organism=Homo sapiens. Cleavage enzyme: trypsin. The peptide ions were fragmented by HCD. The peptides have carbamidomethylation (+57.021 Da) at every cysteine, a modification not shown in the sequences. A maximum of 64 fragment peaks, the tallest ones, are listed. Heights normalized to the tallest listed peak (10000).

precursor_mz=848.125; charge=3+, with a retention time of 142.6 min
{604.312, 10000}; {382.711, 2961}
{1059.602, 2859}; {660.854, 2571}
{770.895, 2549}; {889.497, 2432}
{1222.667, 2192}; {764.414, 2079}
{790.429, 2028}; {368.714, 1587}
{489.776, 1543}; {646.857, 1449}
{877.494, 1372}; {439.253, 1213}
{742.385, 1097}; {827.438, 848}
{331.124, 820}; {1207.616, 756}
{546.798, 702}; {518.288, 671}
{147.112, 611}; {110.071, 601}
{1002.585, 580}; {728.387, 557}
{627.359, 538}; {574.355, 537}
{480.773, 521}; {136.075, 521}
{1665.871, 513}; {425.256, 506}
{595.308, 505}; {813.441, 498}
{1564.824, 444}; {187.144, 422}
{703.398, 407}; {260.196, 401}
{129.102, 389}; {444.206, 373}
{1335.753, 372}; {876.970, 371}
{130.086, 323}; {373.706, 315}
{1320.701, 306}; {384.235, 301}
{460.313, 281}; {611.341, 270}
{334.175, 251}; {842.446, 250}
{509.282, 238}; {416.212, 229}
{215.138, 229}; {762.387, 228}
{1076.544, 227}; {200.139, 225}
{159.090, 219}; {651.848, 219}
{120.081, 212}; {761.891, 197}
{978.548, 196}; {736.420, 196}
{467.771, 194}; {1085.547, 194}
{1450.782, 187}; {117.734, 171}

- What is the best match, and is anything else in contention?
  NLRVGSHITGGDIYGIVSENSLIK (prob. 0.99)

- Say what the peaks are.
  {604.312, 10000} b12^2; {382.711, 2961} b7^2
{1059.602, 2859} y10; {660.854, 2571} b13^2
{770.895, 2549} b15^2; {889.497, 2432} y8
{1222.667, 2192} y11; {764.414, 2079} b7
{790.429, 2028} y7; {368.714, 1587} ?
{489.776, 1543} b9^2; {646.857, 1449} ?
{877.494, 1372} b8; {439.253, 1213} b8^2
{742.385, 1097} b14^2; {827.438, 848} b16^2
{331.124, 820} int(SEN); {1207.616, 756} b12
{546.798, 702} b11^2; {518.288, 671} b10^2
{147.112, 611} y1; {110.071, 601} imm(H)
{1002.585, 580} y9; {728.387, 557} ?
{627.359, 538} b6; {574.355, 537} y5
{480.773, 521} b9-H2O^2; {136.075, 521} imm(Y)
{1665.871, 513} y16; {425.256, 506} ?
{595.308, 505} b12-H2O^2; {813.441, 498} ?
{1564.824, 444} y15; {187.144, 422} y3^2
{703.398, 407} y6; {260.196, 401} y2
{129.102, 389} y1-H2O; {444.206, 373} int(ENSL)
{1335.753, 372} y12; {876.970, 371} b17^2
{130.086, 323} y1-NH3; {373.706, 315} b7-H2O^2
{1320.701, 306} b13; {384.235, 301} b3
{460.313, 281} y4; {611.341, 270} ?
{334.175, 251} int(IYG); {842.446, 250} precursor-NH3^3
{509.282, 238} b10-H2O^2; {416.212, 229} ?
{215.138, 229} int(IT); {762.387, 228} b15-NH3^2
{1076.544, 227} b21-H2O^2; {200.139, 225} a2
{159.090, 219} ?; {651.848, 219} b13-H2O^2
{120.081, 212} ?; {761.891, 197} b15-H2O^2
{978.548, 196} b9; {736.420, 196} a7
{467.771, 194} ?; {1085.547, 194} b21^2
{1450.782, 187} y13; {117.734, 171} ?